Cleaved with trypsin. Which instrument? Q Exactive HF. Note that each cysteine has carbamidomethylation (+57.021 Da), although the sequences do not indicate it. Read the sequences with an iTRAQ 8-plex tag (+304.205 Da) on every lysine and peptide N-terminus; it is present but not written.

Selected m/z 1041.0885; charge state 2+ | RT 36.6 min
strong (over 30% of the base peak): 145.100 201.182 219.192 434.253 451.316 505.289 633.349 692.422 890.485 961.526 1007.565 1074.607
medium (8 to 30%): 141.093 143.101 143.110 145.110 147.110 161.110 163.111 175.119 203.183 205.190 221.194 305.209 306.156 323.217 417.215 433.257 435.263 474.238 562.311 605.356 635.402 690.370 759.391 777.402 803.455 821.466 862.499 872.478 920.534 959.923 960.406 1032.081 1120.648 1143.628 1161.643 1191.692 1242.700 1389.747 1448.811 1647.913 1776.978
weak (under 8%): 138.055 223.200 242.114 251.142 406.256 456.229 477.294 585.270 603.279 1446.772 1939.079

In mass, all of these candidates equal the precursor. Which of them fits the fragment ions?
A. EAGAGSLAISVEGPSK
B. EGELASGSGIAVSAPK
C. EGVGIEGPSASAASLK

The answer is A. Per candidate, the matched b and y ions number 22 for A, 3 for B and 3 for C.

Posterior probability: 99%
Fragment annotation: {"242.114": "GPS internal", "305.209": "tag ion", "406.256": "a1", "434.253": "b1", "451.316": "y1", "477.294": "a2", "505.289": "b2", "562.311": "b3", "605.356": "a4", "633.349": "b4", "635.402": "y3", "690.370": "b5", "692.422": "y4", "759.391": "b6-H2O", "777.402": "b6", "803.455": "y5-H2O", "821.466": "y5", "872.478": "b7-H2O", "890.485": "b7", "920.534": "y6", "961.526": "b8", "1007.565": "y7", "1032.081": "p-H2O²⁺", "1074.607": "b9", "1120.648": "y8", "1143.628": "b10-H2O", "1161.643": "b10", "1191.692": "y9", "1242.700": "b11-H2O", "1389.747": "b12", "1446.772": "b13", "1448.811": "y12", "1647.913": "y15"}